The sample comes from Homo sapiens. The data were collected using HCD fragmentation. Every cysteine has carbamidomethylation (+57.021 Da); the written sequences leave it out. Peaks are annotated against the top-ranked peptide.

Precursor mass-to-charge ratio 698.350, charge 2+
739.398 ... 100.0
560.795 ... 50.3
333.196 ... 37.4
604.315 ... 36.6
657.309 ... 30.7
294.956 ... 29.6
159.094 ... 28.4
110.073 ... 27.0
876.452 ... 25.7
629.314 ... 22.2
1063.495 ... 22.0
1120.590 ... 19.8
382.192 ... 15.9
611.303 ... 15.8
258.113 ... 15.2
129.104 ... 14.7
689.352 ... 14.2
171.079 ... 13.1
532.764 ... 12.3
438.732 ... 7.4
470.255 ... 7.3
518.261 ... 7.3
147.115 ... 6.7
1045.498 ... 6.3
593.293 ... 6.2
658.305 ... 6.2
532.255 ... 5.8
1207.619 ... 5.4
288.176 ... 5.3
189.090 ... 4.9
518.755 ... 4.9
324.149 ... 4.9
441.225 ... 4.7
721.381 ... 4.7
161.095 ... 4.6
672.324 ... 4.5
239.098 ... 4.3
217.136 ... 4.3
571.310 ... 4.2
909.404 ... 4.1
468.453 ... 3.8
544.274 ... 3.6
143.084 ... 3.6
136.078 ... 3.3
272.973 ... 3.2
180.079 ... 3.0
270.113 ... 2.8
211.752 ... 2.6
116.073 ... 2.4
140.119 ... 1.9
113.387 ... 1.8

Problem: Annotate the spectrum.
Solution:
  110.073 Imm-H
  129.104 y1-H2O
  147.115 y1
  159.094 Imm-W
  161.095 a2
  171.079 b2-H2O
  189.090 b2
  258.113 b3-H2O
  324.149 internal-HW
  333.196 y2
  382.192 internal-PFH
  438.732 y7++
  470.255 y3
  532.255 b10++
  560.795 y9++
  571.310 y4
  593.293 internal-PATHW
  604.315 y10++
  629.314 a6
  657.309 b6
  689.352 precursor-H2O++
  721.381 y6-H2O
  739.398 y6
  876.452 y7
  1045.498 b10-H2O
  1063.495 b10
  1120.590 y9
  1207.619 y10

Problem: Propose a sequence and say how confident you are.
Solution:
#1 STSPFHPATHWK (prob. 99%)

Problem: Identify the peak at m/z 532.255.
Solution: The identity of the m/z 532.255 peak is b10++: the first 10 residues (STSPFHPATH), charge 2+.

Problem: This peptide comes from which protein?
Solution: Protein arginine N-methyltransferase 6 (PRMT6, Q96LA8), residues 308 to 319.

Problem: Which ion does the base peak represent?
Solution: Peak at m/z 739.398, assigned y6: the last 6 residues (PATHWK), charge 1+.